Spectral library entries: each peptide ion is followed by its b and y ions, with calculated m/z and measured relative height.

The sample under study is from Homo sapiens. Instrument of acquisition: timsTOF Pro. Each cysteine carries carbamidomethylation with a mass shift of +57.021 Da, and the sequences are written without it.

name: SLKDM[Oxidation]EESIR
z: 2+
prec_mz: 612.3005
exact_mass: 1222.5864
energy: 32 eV
MZ: [329.218, 444.245, 504.278, 633.320, 780.356, 895.383, 1023.478]
y: [1.000, 0.407, 0.726, 0.779, 0.381, 0.664, 0.080]
annotation: ["b3", "b4", "y4", "y5", "y6", "y7", "y8"]

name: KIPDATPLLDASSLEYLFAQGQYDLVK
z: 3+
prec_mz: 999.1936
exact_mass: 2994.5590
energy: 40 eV
MZ: [626.351, 637.356, 711.896, 722.877, 776.417, 822.436, 857.949, 914.491, 950.494, 988.025, 1021.531, 1024.005, 1087.573, 1116.083, 1168.600, 1222.668, 1425.234]
y: [0.572, 0.862, 1.000, 0.819, 0.739, 0.667, 0.609, 0.616, 0.449, 0.420, 0.609, 0.935, 0.348, 0.370, 0.275, 0.065, 0.370]
annotation: ["b6", "y5", "b14²⁺", "y12²⁺", "b15²⁺", "y7", "b16²⁺", "b17²⁺", "y8", "b18²⁺", "y9", "y18²⁺", "b20²⁺", "b21²⁺", "y10", "b12", "b26²⁺"]

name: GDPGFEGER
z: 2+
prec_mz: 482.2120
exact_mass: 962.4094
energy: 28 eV
MZ: [304.162, 327.130, 361.183, 474.198, 490.226, 603.241, 637.294, 694.315, 791.368]
y: [0.051, 0.095, 0.115, 0.068, 0.161, 0.032, 0.442, 1.000, 0.363]
annotation: ["y2", "b4", "y3", "b5", "y4", "b6", "y5", "y6", "y7"]

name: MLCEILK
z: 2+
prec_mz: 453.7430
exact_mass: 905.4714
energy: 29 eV
MZ: [373.281, 405.162, 502.324, 534.205, 662.354, 775.438]
y: [0.475, 0.374, 0.532, 1.000, 0.784, 0.453]
annotation: ["y3", "b3", "y4", "b4", "y5", "y6"]

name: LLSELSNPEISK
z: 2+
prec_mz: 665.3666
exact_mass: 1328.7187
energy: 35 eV
MZ: [443.250, 476.271, 573.324, 643.366, 687.367, 757.409, 774.399, 1016.526, 1103.558, 1216.642]
y: [0.881, 0.239, 0.954, 0.495, 0.725, 0.083, 0.312, 0.413, 1.000, 0.624]
annotation: ["b4", "y4", "y5", "b6", "y6", "b7", "y7", "y9", "y10", "y11"]

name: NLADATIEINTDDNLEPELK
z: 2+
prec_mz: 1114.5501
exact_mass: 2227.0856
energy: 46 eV
MZ: [299.171, 389.239, 414.198, 485.235, 486.292, 586.283, 615.335, 699.367, 728.419, 828.410, 941.494, 957.489, 1173.563, 1287.606, 1400.690, 1529.733, 1613.765]
y: [0.684, 0.619, 1.000, 0.619, 0.684, 0.633, 0.446, 0.475, 0.475, 0.439, 0.338, 0.065, 0.489, 0.547, 0.396, 0.468, 0.388]
annotation: ["b3", "y3", "b4", "b5", "y4", "b6", "y5", "b7", "y6", "b8", "b9", "y8", "y10", "y11", "y12", "y13", "b15"]

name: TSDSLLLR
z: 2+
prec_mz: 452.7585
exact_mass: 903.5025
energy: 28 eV
MZ: [401.287, 514.371, 601.403, 716.430, 803.462]
y: [0.551, 0.889, 0.292, 0.729, 1.000]
annotation: ["y3", "y4", "y5", "y6", "y7"]

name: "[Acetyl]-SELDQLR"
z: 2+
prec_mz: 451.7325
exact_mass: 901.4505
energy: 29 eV
MZ: [288.203, 416.262, 531.289, 644.373, 773.415]
y: [0.427, 0.304, 1.000, 0.424, 0.177]
annotation: ["y2", "y3", "y4", "y5", "y6"]

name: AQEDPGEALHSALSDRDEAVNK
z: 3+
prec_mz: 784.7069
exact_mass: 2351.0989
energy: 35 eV
MZ: [261.156, 431.261, 444.173, 573.791, 598.247, 652.826, 675.331, 721.355, 727.289, 761.344, 777.897, 877.937, 906.448, 946.459, 954.974, 1012.488, 1033.491, 1077.009, 1103.504]
y: [0.547, 0.588, 0.667, 0.312, 0.510, 0.760, 0.286, 0.365, 0.307, 0.787, 0.604, 0.453, 0.052, 0.422, 0.734, 0.464, 0.339, 1.000, 0.432]
annotation: ["y2", "y4", "b4", "y10²⁺", "b6", "y12²⁺", "y6", "y13²⁺", "b7", "b15²⁺", "y14²⁺", "y16²⁺", "y17²⁺", "y8", "y18²⁺", "y19²⁺", "y9", "y20²⁺", "b21²⁺"]